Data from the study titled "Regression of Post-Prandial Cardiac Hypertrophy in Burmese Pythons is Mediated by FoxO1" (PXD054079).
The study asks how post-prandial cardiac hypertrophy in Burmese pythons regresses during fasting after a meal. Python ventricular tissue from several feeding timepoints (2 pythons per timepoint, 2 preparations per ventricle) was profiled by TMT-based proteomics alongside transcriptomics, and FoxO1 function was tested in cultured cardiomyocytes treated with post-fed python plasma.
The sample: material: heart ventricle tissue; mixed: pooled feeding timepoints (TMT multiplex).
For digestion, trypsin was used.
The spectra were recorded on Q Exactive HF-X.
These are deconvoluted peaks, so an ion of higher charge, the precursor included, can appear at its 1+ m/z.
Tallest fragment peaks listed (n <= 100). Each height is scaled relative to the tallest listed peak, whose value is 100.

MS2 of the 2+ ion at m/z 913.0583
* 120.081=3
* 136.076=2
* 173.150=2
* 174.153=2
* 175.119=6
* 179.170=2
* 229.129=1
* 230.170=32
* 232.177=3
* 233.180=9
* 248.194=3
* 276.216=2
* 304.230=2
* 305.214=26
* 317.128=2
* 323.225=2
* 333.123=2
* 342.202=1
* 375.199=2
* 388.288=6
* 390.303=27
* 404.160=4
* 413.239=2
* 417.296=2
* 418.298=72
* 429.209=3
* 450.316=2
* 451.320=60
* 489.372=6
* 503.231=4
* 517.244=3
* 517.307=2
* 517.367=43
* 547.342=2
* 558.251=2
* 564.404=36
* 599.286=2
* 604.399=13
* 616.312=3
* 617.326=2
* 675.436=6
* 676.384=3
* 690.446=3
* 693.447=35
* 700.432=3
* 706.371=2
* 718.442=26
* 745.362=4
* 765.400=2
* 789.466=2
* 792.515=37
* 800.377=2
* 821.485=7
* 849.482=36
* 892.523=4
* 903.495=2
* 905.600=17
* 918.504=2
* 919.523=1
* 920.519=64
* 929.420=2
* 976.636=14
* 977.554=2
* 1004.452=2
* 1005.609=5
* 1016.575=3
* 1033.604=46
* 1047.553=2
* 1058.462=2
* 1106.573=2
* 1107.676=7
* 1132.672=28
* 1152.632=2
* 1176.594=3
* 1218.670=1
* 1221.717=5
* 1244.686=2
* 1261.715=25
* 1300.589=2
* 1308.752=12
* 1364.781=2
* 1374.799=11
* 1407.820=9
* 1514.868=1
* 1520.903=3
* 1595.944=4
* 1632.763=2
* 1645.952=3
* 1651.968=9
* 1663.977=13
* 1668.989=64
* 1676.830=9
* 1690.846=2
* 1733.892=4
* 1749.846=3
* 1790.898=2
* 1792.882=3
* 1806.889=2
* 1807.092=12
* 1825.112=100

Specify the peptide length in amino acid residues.
11 residues long.

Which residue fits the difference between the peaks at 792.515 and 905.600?
The spacing comes out at 113.085. That corresponds to leucine or isoleucine (L/I), residue mass 113.084.

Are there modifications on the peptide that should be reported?
Yes, record a TMTpro tag on the N-terminus and a TMTpro tag on K11.

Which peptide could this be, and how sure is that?
* [TMTpro]-LVSNMAIVEIK[TMTpro] (high)

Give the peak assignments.
y1 +K[TMTpro] at 451.320; y2 +I at 564.404; y3 +E at 693.447; y4 +V at 792.515; y5 +I at 905.600; y6 +A at 976.636; y7 +M at 1107.676; y8 +N at 1221.717; y9 +S at 1308.752; y10 +V at 1407.820; b1 +[TMTpro]-L at 418.298; b2 +V at 517.367; b3 +S at 604.399; b4 +N at 718.442; b5 +M at 849.482; b6 +A at 920.519; b7 +I at 1033.604; b8 +V at 1132.672; b9 +E at 1261.715; b10 +I at 1374.799; y3-18 at 675.436; b4-18 at 700.432; b6-17 at 903.495; b7-17 at 1016.575; b9-17 at 1244.686; a1 at 390.303; a2 at 489.372; a4 at 690.446; a5 at 821.485; a6 at 892.523; a7 at 1005.609; parent at 1825.112; internal NMA at 317.128; internal SNM at 333.123; internal IVE at 342.202; internal SNMA at 404.160; internal AIVE at 413.239; tag ion at 305.214

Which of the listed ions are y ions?
y1, y2, y3, y4, y5, y6, y7, y8, y9 and y10.

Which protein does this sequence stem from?
Alpha-2-macroglobulin-like (LOC103048567, A0A9F5J193), residues 1454 to 1464; it is shared, with other genes numbering 1.